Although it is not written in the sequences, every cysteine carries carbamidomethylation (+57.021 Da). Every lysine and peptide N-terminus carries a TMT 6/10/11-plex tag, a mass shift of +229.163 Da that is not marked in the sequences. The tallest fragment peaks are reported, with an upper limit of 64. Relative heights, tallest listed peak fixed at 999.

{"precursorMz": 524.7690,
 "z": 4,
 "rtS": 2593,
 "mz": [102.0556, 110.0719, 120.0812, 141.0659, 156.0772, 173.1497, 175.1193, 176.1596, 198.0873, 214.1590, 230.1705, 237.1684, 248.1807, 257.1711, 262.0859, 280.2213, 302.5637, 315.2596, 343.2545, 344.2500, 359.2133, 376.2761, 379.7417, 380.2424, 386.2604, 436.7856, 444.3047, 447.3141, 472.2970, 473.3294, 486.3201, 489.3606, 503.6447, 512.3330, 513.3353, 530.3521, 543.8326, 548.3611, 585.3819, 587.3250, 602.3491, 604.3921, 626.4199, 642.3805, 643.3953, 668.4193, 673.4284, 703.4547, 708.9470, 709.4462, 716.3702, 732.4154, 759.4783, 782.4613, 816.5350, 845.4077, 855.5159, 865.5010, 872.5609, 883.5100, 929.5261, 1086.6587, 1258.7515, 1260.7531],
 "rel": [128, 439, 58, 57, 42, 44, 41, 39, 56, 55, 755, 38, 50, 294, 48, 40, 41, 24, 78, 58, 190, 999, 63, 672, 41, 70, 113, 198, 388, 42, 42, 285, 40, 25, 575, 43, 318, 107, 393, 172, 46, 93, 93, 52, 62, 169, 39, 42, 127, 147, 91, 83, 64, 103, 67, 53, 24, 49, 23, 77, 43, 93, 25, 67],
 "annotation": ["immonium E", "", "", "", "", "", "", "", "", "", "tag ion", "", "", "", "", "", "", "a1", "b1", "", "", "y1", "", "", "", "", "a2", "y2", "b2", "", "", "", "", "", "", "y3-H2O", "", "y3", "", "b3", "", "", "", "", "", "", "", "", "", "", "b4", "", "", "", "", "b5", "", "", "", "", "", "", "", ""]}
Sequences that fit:
1) LEDEEEM(ox)NAELTAK	very high
Precursor mass error: +3.4 ppm
Matched intensity: 35%
Backbone bonds with an ion: 8 of 13
Observed mass: 2095.047 Da
Order taken from the database: E6-L11

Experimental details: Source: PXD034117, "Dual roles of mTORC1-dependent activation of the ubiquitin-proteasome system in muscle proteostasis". Biological source: Mus musculus. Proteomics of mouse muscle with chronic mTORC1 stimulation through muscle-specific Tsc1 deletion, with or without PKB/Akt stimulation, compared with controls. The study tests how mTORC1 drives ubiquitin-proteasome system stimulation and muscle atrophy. Proteins were cut into peptides with trypsin. Tandem mass spectra were obtained on Q Exactive HF.